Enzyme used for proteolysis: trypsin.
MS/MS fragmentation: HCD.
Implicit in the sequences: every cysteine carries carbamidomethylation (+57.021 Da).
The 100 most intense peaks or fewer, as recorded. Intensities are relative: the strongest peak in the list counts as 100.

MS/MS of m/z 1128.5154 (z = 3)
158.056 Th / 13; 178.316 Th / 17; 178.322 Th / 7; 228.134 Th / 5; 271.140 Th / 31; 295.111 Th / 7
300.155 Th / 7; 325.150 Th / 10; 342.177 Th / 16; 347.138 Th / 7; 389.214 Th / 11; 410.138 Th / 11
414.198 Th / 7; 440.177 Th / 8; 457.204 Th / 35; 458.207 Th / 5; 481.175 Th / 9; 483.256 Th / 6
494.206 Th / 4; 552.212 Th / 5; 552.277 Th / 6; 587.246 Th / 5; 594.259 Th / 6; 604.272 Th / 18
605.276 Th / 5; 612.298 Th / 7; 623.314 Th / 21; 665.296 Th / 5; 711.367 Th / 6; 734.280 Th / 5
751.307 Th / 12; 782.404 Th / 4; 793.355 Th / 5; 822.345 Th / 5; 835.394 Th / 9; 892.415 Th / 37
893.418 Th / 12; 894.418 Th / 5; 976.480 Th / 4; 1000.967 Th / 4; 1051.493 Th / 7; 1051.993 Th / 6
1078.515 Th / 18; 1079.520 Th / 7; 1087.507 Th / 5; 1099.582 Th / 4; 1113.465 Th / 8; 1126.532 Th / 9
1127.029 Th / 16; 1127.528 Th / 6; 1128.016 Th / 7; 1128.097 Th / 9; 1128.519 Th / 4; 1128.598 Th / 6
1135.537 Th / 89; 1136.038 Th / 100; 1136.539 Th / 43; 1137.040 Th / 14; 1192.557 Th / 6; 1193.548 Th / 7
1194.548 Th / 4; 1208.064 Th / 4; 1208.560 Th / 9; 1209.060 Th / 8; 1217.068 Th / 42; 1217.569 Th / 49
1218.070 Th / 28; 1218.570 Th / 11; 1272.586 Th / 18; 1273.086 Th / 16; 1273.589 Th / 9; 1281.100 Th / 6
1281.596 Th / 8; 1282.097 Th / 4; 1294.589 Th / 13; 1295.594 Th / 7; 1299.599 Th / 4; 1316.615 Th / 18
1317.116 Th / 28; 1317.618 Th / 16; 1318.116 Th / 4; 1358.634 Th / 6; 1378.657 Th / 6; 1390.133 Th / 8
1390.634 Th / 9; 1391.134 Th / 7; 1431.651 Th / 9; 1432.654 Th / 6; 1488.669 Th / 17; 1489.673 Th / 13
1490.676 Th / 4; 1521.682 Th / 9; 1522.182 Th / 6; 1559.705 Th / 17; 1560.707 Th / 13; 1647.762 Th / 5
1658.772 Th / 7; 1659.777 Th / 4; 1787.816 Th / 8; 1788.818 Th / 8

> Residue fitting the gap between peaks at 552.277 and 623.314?
It works out to 71.037, which fits alanine (A) (residue mass 71.037).

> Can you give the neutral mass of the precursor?
Applying (m/z − 1.00728) × 3 yields 3382.524 Da.

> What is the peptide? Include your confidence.
NLADFM[Oxidation]AQYPDTNVEVAGHTDSVGPDAYNQK - firm, 98%

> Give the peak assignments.
228.134 b2, 300.155 int LAD, 347.138 int M[Oxidation]AQ, 389.214 y3, 410.138 int DFM[Oxidation], 414.198 b4, 481.175 int ADFM[Oxidation], 494.206 int FM[Oxidation]AQ, 552.277 y4, 623.314 y5, 835.394 y7, 892.415 y8, 893.418 y8+i, 894.418 y8+2i, 1000.967 y19^2, 1051.493 y20^2, 1051.993 y20^2+i, 1078.515 y10, 1079.520 y10+i, 1193.548 y11, 1194.548 y11+i, 1294.589 y12, 1295.594 y12+i, 1431.651 y13, 1432.654 y13+i, 1488.669 y14, 1489.673 y14+i, 1490.676 y14+2i, 1559.705 y15, 1560.707 y15+i, 1658.772 y16, 1659.777 y16+i, 1787.816 y17, 1788.818 y17+i

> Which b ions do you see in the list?
b2 and b4.